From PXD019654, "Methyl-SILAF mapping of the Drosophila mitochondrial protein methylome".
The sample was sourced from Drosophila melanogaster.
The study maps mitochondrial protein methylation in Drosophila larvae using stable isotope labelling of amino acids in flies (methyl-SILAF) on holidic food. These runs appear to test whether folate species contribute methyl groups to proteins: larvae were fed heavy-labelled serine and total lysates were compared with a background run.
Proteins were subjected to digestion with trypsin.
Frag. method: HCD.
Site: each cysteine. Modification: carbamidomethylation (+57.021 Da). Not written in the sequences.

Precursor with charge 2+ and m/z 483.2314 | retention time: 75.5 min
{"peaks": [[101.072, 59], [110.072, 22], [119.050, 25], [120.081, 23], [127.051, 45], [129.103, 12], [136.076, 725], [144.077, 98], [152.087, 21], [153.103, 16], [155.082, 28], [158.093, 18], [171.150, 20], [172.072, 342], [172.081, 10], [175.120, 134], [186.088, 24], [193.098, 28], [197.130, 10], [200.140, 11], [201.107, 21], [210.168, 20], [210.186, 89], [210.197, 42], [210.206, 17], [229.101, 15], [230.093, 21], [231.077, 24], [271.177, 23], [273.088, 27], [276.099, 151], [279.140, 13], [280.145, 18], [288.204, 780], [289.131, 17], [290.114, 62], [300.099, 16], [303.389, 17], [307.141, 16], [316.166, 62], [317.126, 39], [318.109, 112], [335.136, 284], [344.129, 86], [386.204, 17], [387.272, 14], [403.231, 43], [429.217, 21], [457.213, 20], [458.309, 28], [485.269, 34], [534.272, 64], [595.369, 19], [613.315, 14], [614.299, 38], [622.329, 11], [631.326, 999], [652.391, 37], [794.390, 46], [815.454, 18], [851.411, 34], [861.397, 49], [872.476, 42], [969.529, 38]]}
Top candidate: NGYPMDIR, probability 0.99
Elemental formula: C41H64N12O13S; Calculated monoisotopic mass: 964.4437 Da; Share of listed intensity explained: 77%; Species: Drosophila melanogaster; Order not fixed by the main ion series: none
Peak assignments:
| m/z | ion |
|---|---|
| 631.326 | y5 |
| 288.204 | y2 |
| 136.076 | immonium Y |
| 172.072 | b2 |
| 335.136 | b3 |
| 175.120 | y1 |
| 318.109 | b3-NH3 |
| 144.077 | a2 |
| 344.129 | internal PMD |
| 534.272 | y4 |
| 316.166 | y5 2+ |
| 794.390 | y6 |
| 403.231 | y3 |
| 317.126 | b3-H2O |
| 614.299 | y5-NH3 |
| 851.411 | y7 |
| 271.177 | y2-NH3 |
| 201.107 | internal PM-CO |
| 457.213 | internal PMDI |
| 158.093 | y1-NH3 |
| 386.204 | y3-NH3 |
| 307.141 | a3 |
| 229.101 | internal PM |
| 613.315 | y5-H2O |